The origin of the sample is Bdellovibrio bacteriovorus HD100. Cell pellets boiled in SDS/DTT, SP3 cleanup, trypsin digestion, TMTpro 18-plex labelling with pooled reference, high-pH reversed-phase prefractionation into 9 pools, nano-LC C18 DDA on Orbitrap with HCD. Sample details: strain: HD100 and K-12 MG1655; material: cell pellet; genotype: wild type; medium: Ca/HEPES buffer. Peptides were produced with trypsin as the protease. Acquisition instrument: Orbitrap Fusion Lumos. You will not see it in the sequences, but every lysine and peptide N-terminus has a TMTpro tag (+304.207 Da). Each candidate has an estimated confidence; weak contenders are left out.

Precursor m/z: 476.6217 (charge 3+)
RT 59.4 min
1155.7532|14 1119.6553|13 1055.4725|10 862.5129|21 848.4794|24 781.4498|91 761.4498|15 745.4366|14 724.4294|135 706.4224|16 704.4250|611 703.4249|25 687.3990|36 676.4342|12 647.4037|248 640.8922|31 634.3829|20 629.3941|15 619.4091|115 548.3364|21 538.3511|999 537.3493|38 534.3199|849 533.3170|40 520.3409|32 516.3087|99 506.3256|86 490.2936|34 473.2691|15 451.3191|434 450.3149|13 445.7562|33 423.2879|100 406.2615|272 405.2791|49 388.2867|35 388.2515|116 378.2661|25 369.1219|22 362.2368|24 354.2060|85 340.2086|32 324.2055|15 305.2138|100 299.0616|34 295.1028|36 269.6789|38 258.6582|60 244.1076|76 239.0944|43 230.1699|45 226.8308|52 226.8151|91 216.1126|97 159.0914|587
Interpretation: TQLGWSK - 99%
Molecular formula: C53[13C]14H108N12[15N]4O17; Theoretical neutral mass: 1426.8429 Da; Precursor mass error: +0.2 ppm; Cleavages seen: 6 of 6; Protein's organism: Bdellovibrio bacteriovorus; Measured neutral mass: 1426.843 Da; Stretches of unproven order: none
Peak annotations:
- imm. W, 159.0914
- internal GW-28, 216.1126
- internal GW, 244.1076
- y2^2, 269.6789
- intact tag, 305.2138
- y3-17^2, 354.2060
- a1, 378.2661
- b1, 406.2615
- y1, 451.3191
- a2, 506.3256
- b2-18, 516.3087
- y2-18, 520.3409
- b2, 534.3199
- y2, 538.3511
- a3, 619.4091
- b3-18, 629.3941
- b3, 647.4037
- a4, 676.4342
- b4-17, 687.3990
- b4, 704.4250
- y3-18, 706.4224
- y3, 724.4294
- y4, 781.4498